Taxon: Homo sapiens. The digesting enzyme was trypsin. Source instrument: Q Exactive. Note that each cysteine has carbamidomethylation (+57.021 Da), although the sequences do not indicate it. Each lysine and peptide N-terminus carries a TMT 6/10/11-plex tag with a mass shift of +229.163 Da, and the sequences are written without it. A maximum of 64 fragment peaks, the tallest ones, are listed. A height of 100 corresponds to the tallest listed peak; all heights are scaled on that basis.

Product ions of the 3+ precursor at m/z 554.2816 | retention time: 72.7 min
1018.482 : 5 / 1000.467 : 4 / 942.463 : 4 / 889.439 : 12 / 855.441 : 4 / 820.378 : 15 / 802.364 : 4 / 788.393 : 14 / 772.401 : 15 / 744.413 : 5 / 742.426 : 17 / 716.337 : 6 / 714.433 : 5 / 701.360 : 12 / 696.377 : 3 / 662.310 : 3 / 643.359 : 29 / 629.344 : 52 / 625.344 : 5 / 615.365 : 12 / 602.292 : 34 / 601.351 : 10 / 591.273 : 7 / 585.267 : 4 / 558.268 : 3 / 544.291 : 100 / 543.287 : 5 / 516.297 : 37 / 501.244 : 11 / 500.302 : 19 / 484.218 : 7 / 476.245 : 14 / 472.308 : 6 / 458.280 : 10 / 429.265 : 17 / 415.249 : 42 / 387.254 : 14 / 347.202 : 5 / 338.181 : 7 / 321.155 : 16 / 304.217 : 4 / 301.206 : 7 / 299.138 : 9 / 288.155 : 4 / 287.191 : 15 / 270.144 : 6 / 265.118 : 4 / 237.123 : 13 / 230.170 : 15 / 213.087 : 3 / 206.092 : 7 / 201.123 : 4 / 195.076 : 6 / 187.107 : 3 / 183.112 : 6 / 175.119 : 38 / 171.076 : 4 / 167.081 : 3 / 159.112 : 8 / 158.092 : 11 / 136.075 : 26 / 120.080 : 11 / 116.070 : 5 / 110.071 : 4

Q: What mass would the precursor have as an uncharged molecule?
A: Neutral mass = 3 × (m/z − 1.00728) = 1659.823 Da.

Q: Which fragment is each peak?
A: 175.119: y1; 338.181: y2; 501.244: y3; 602.292: y4; 701.360: y5; 788.393: y6; 889.439: y7; 1018.482: y8; 287.191: b1; 415.249: b2; 544.291: b3; 643.359: b4; 772.401: b5; 158.092: y1-NH3; 321.155: y2-NH3; 484.218: y3-NH3; 585.267: y4-NH3; 1000.467: y8-H2O; 625.344: b4-H2O; 855.441: b6-H2O; 942.463: b7-H2O; 387.254: a2; 516.297: a3; 615.365: a4; 159.112: SV-CO internal; 183.112: VT-H2O internal; 187.107: SV internal; 201.123: VT internal; 237.123: TY-CO internal; 265.118: TY internal; 270.144: TSV-H2O internal; 288.155: TSV internal; 136.075: immonium Y; 230.170: cleaved tag

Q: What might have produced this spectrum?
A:
- GQEVETSVTYYR [confident, 99%]